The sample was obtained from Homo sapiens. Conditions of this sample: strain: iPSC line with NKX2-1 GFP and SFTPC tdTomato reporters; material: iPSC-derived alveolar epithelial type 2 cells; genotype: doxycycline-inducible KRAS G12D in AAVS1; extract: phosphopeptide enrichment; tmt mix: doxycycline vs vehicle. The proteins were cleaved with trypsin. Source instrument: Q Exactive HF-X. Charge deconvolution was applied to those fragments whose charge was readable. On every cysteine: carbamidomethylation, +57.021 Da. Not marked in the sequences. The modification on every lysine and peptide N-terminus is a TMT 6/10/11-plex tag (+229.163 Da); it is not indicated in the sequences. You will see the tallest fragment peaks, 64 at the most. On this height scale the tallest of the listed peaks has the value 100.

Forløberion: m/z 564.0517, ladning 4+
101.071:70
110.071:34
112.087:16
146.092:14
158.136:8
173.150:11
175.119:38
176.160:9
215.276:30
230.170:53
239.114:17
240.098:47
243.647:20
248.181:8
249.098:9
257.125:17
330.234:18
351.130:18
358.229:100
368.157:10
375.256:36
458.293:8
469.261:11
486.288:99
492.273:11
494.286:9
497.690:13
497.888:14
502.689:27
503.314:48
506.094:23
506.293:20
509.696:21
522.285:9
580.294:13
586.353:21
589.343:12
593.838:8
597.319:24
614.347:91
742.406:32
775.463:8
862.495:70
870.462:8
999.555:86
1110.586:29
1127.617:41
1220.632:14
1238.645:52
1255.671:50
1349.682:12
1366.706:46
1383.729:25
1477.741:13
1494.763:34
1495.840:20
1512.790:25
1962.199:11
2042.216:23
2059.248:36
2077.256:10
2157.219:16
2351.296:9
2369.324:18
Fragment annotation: {"101.071": "imm(Q)", "110.071": "imm(H)", "112.087": "imm(R-NH3)", "175.119": "y1", "230.170": "whole tag", "257.125": "internal QQ", "330.234": "a1", "358.229": "b1", "458.293": "a2", "469.261": "b2-NH3", "486.288": "b2", "586.353": "a3", "597.319": "b3-NH3", "614.347": "b3", "742.406": "b4", "775.463": "y4", "862.495": "y5", "870.462": "b5", "999.555": "y6", "1110.586": "y7-NH3", "1127.617": "y7", "1238.645": "y8-NH3", "1255.671": "y8", "1366.706": "y9-NH3", "1383.729": "y9", "1494.763": "y10-NH3"}
Proposed peptide: QQQQQQQQHSENKR (prob. 0.99)
PTMs: only the fixed ones
Elemental formula: C86[13C]8H155N31[15N]2O31
Theoretical neutral mass: 2252.1776 Da
Precursor mass error: +0.0 ppm
Share of listed intensity explained: 62%
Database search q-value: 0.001
Species: Homo sapiens